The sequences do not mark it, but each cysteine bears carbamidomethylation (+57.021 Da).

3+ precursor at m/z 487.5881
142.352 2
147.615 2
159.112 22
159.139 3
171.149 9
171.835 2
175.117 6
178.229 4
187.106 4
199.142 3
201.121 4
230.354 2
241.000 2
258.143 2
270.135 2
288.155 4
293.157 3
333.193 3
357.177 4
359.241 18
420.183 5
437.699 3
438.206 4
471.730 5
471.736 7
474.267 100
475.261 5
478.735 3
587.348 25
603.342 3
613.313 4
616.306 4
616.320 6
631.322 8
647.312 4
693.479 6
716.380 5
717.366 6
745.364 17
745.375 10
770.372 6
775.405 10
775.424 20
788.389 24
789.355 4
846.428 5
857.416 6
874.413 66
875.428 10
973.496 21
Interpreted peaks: {"175.117": "y1", "357.177": "internal NEI", "359.241": "y3", "437.699": "b7++", "474.267": "y4", "587.348": "y5", "613.313": "b5-H2O", "631.322": "b5", "716.380": "y6", "717.366": "a6", "745.364": "b6", "874.413": "b7"}
Best candidate: FREPTNEIN(+0.98)ALR (0.99)
Formula: C63H101N19O21; Error: +0.4 ppm; Protein: Cytochrome c oxidase subunit 4 (COX4, Q9VIQ8); Order not fixed by the main ion series: F1-T5, A10-L11

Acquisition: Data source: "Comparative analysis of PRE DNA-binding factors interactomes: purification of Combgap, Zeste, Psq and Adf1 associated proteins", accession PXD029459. The sample comes from Drosophila melanogaster. Experimental condition: strain: S2 cells; material: nuclear extract; extract: immunoprecipitation eluate. Protease for the digest: trypsin. Data were collected on Orbitrap Fusion Lumos.